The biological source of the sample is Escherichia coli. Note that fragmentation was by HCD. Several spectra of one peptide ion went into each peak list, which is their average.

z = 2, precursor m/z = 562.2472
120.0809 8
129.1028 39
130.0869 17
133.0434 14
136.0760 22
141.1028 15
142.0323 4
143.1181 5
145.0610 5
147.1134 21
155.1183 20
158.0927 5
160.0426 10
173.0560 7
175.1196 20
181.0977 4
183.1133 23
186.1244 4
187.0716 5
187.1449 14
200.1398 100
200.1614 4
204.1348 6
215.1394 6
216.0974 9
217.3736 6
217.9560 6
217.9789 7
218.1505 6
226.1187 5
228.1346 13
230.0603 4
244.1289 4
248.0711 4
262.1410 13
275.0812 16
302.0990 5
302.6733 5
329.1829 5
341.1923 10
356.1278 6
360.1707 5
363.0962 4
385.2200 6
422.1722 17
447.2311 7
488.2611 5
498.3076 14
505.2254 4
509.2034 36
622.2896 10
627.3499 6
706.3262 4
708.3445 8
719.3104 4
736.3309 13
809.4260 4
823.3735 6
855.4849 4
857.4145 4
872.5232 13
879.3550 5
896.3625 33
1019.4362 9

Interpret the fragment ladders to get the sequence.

The precursor ion (m/z 562.2472, charge 2+) has a neutral mass of 1122.480 Da.

Reading the y ions from the C-terminus, with water plus a proton (19.018) as the start:
y1 147.1134: +128.0956 = K
y2 262.1410: +115.0276 = D
y? 422.1722: +160.0312 = tentatively C + G, order unknown
y? 509.2034: +87.0312 = S
y? 622.2896: +113.0862 = L/I
y? 736.3309: +114.0413 = N
y? 896.3625: +160.0316 = tentatively C + G, order unknown
Beyond the last y ion, up to the whole peptide (MH+): 227.12 = tentatively A + R, or L/I + N, or Q + V, order unknown

Combined: <gap 227.12><gap 160.0316>NLS<gap 160.0312>DK. These steps give only the mass of each gap. L = Leu or Ile.

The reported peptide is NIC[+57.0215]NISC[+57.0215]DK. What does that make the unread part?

Gap 227.12 -> NI (227.127)
Gap 160.0316 -> C[+57.0215] (160.031)
Gap 160.0312 -> C[+57.0215] (160.031)
Whole peptide: calculated 1122.480 Da, measured 1122.480.

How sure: firm
Peaks accounted for:
ion	m/z
y1-H2O+	129.1028
y1-NH3+	130.0869
C(cam) immonium	133.0434
y1+	147.1134
a2+	200.1398
b2+	228.1346
internal-SC[+57.0215]-H2O	230.0603
y2-H2O+	244.1289
internal-SC[+57.0215]	248.0711
y2+	262.1410
internal-C[+57.0215]N	275.0812
a3+	360.1707
internal-SC[+57.0215]D	363.0962
y3+	422.1722
y8++	505.2254
y4+	509.2034
y5+	622.2896
y6-NH3+	719.3104
y6+	736.3309
y7+	896.3625